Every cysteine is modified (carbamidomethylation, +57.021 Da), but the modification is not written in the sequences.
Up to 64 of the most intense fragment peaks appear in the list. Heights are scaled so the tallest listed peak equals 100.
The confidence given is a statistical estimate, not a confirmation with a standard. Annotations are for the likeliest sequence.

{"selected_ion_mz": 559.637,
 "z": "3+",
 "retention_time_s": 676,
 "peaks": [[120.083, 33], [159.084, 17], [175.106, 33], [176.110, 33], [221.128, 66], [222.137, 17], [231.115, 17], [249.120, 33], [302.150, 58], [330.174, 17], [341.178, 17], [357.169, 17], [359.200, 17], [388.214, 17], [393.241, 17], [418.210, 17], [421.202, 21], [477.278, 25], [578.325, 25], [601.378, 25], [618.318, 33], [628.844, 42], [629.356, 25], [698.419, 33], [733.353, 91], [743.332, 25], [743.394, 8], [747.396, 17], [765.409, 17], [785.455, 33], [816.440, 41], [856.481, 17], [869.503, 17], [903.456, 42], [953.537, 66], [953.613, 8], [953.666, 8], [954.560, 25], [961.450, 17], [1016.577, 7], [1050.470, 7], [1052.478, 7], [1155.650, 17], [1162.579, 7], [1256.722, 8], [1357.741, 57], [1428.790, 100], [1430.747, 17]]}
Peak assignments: 601.378 y5+, 698.419 y6+, 785.455 y7+, 393.241 y7++, 856.481 y8+, 953.537 y9+, 477.278 y9++, 1155.650 y11+, 578.325 y11++, 628.844 y12++, 1357.741 y13+, 1428.790 y14+, 765.409 y15++, 249.120 b2+, 421.202 b4+, 231.115 b2-H2O+, 302.150 b3-H2O+, 961.450 b10-H2O+, 221.128 a2+, 120.083 immonium F
Proposed sequence: FTATTTTPASPALNRK
ID confidence: firm, 99%
PTMs: none
Molecular formula: C73H121N21O24
Monoisotopic mass: 1675.8893 Da
Share of listed intensity explained: 55%
Cleavages seen: 10 of 15
Neutral mass: 1675.889 Da
Stretches of unproven order: A12-K16

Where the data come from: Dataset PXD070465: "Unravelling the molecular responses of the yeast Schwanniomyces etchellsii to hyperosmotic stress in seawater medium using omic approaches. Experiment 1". Sample conditions: organism: Schwanniomyces etchellsii; strain: CECT 11406; material: yeast cells. Proteolysis was carried out with trypsin. Acquisition was done on TripleTOF 6600+.